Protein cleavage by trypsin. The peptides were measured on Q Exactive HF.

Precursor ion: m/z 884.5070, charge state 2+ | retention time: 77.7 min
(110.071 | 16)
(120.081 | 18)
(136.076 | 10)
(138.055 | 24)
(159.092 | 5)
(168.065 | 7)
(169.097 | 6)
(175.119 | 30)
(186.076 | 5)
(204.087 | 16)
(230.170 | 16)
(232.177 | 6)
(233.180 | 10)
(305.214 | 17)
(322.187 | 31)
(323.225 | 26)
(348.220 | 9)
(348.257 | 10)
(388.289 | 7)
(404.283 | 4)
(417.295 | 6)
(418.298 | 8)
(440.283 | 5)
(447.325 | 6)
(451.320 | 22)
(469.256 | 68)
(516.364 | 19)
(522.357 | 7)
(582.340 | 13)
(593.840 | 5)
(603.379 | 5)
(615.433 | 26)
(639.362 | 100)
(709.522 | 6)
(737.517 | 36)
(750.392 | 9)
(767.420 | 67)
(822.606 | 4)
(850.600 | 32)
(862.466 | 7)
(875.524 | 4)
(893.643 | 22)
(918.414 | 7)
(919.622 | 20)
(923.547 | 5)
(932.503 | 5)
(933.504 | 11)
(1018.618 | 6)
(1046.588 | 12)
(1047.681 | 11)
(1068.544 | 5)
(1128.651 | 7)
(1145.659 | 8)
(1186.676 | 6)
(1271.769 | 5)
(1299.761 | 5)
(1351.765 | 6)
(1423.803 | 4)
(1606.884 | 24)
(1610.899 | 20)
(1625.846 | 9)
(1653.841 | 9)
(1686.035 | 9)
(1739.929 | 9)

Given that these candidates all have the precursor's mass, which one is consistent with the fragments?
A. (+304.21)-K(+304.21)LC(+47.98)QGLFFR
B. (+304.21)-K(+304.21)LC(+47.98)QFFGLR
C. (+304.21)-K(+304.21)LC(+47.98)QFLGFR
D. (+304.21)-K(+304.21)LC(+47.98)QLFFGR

Answer: A, (+304.21)-K(+304.21)LC(+47.98)QGLFFR. Totals of matched b and y ions: 12 for A, 7 for B, 7 for C and 6 for D.

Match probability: 0.90
Peak identities: F immonium (120.081) | y1 (175.119) | cleaved tag (305.214) | y2 (322.187) | y3 (469.256) | y4 (582.340) | b5^2+ (593.840) | y5 (639.362) | a1 (709.522) | b1 (737.517) | y6-NH3 (750.392) | y6 (767.420) | a2 (822.606) | b2 (850.600) | y7 (918.414) | b5 (1186.676) | a6 (1271.769) | b6 (1299.761)